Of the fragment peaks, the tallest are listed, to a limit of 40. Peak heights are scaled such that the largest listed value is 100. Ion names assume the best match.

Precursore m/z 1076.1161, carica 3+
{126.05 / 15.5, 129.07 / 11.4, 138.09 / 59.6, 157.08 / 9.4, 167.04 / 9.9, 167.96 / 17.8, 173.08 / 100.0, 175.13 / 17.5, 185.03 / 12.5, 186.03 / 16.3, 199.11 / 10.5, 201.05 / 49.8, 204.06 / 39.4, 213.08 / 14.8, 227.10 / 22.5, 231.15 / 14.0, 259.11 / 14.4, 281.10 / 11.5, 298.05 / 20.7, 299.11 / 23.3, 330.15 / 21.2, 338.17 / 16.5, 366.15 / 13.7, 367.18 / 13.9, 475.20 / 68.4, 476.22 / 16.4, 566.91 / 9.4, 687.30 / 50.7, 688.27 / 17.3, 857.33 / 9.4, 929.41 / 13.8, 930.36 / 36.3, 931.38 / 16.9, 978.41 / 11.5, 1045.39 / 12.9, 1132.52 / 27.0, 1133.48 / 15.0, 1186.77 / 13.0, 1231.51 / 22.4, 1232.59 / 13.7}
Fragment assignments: none
Candidates, best first: unassigned

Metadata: The sample was prepared from Mus musculus. The experiment used Orbitrap Fusion Lumos as its mass spectrometer. The fragment scans are low resolution (about ±0.5 m/z).